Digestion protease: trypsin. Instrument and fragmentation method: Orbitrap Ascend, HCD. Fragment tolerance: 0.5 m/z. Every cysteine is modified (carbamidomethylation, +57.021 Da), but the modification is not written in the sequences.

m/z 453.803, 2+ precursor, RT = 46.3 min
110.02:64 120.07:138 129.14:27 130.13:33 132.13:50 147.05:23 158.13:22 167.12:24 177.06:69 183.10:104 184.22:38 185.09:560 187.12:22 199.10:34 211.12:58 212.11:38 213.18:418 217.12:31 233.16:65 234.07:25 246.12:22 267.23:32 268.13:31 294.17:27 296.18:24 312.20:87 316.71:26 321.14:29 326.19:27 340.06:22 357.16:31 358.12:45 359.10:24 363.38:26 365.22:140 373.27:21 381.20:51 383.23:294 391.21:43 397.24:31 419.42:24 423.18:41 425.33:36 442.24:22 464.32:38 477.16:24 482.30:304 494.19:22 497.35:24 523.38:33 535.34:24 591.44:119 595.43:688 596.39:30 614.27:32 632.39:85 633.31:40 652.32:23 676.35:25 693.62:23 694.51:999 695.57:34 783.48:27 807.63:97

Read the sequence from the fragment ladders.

Precursor at m/z 453.803 and 2+, hence neutral mass 905.591 Da.

Starting from water plus a proton (19.018), the y series reads from the C-terminus:
y 185.09: +166.07 = residues not identified by this step
y 383.23: +198.14 = tentatively P + T, or V + V, order unknown
y 482.30: +99.07 = V
y 595.43: +113.13 = L/I
y 694.51: +99.08 = V
y 807.63: +113.12 = L/I
Remaining mass between the last y ion and MH+: 98.97 = V

b series, N-terminal residue first, counted from a proton (1.007):
b2 213.18: +212.17 = tentatively D + P, or L/I + V, order unknown
b3 312.20: +99.02 = V
b4 425.33: +113.13 = L/I

Sequence with mass gaps: VLVLV[198.14][166.07]. Any L could be I.

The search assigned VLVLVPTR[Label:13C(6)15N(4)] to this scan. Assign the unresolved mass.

198.14 = PT (calculated 198.100)
166.07 = R[Label:13C(6)15N(4)] (calculated 166.109)
Calculated mass 905.594 Da; observed 905.591 Da.

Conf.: 0.99
Peak annotations: 185.09 = y1 | 383.23 = y3 | 482.30 = y4 | 595.43 = y5 | 694.51 = y6 | 807.63 = y7 | 213.18 = b2 | 312.20 = b3 | 425.33 = b4 | 167.12 = y1-H2O | 365.22 = y3-H2O | 464.32 = y4-H2O | 294.17 = b3-H2O | 596.39 = y5+i | 695.57 = y6+i